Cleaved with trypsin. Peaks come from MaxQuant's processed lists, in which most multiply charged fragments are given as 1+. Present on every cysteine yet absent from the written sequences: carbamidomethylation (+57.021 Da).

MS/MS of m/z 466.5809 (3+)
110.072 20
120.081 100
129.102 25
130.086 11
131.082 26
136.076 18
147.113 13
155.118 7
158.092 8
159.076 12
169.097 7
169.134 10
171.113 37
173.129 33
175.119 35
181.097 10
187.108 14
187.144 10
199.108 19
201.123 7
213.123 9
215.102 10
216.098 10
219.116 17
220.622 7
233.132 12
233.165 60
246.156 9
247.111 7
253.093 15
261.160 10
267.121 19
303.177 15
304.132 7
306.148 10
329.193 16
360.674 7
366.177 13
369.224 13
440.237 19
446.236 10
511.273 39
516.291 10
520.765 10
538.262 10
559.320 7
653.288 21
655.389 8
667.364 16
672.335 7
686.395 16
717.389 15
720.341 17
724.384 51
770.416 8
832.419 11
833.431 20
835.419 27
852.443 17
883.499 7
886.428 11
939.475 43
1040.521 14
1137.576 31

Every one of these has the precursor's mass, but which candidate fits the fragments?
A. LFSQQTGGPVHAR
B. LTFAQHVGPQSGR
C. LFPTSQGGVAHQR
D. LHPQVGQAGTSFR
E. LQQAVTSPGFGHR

Pick C, LFPTSQGGVAHQR. The b and y ions that match come to 4 for A, 1 for B, 13 for C, 1 for D and 1 for E.

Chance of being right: 0.99
Assignments:
110.072: imm H
120.081: imm F
158.092: y1-17
171.113: int VA
175.119: y1
181.097: int PT-18
199.108: int PT
216.098: int SQ
220.622: y3^2
233.165: a2
261.160: b2
303.177: y2
440.237: y3
511.273: y4
520.765: y10^2
667.364: y6
724.384: y7
835.419: y8-17
852.443: y8
939.475: y9
1040.521: y10
1137.576: y11